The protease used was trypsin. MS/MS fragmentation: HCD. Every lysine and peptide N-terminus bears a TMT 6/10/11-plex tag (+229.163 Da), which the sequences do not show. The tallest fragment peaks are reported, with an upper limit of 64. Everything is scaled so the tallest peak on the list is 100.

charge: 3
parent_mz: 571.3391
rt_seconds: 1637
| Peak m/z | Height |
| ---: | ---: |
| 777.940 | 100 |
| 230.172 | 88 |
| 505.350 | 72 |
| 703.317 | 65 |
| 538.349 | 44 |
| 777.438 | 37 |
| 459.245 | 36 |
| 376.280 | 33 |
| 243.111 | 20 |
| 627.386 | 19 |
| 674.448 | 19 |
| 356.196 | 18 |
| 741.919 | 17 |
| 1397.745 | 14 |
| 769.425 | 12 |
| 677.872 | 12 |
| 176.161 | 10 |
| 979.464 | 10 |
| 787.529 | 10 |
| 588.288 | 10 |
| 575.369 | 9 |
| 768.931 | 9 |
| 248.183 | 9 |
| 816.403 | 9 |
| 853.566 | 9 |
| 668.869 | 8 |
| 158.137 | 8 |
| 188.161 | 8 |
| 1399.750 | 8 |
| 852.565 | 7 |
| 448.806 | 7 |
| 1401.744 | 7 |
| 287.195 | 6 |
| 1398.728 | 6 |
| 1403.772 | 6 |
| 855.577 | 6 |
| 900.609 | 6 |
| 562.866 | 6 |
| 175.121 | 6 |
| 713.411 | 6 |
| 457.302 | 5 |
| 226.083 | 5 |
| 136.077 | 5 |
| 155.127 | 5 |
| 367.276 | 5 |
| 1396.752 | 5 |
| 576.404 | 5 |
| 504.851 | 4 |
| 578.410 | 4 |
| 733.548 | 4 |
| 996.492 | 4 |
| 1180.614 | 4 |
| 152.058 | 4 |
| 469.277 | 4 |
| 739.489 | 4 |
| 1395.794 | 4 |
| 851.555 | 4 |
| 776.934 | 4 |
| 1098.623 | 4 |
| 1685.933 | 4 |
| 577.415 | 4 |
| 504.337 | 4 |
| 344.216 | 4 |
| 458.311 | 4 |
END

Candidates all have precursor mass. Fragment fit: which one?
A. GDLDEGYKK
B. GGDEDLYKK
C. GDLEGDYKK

Chosen: B (GGDEDLYKK). Matched b and y ion counts: 9 for A, 16 for B and 9 for C.

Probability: 0.99
Fragment annotation: 376.28 = y1, 733.55 = y2, 367.28 = y2 2+, 448.81 = y3 2+, 505.35 = y4 2+, 562.87 = y5 2+, 627.39 = y6 2+, 713.41 = y8 2+, 287.20 = b1, 344.22 = b2, 459.25 = b3, 588.29 = b4, 703.32 = b5, 816.40 = b6, 979.46 = b7, 668.87 = b8 2+, 136.08 = Imm-Y, 230.17 = tag ion